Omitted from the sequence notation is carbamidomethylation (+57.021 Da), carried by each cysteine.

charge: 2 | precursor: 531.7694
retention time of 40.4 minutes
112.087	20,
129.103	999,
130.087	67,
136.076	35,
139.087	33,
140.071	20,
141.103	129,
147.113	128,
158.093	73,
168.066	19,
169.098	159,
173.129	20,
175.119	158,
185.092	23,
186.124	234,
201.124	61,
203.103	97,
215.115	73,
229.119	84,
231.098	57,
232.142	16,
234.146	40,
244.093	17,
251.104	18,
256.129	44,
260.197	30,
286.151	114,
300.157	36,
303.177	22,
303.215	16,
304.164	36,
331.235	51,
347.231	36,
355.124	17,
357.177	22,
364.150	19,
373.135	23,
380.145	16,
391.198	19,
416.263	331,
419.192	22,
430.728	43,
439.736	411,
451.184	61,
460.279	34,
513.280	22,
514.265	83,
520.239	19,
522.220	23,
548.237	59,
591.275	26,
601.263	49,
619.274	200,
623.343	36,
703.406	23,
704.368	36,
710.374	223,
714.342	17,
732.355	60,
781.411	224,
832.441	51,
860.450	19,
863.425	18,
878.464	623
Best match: TEENEILSK
Assignment confidence: very likely, 90%
PTMs: none
Molecular formula: C44H75N11O19
Theoretical neutral mass: 1061.5241 Da
Cleavages seen: 5 of 8
Source protein: Ubiquitin carboxyl-terminal hydrolase (101746072, E5EVW1)
Location: 68-76
Precursor neutral mass: 1061.524 Da
Order not shown by the fragments: T1-E2, N4-I6
Peak assignments: y1+ 147.113, y2+ 234.146, y3+ 347.231, y6+ 703.406, y7+ 832.441, b2+ 231.098, y1-H2O+ 129.103, y1-NH3+ 130.087, a2+ 203.103

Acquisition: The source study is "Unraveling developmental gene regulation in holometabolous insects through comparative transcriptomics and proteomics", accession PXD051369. Taxon: Bombyx mori. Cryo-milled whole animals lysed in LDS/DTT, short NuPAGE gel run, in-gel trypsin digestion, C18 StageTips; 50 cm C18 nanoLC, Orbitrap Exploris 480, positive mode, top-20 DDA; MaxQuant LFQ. Sample details: material: whole animal; time: pupa, day 3 post-pupation; stage: pupa. enzyme=trypsin. For these measurements the instrument was Orbitrap Exploris 480 and fragmentation was done by HCD.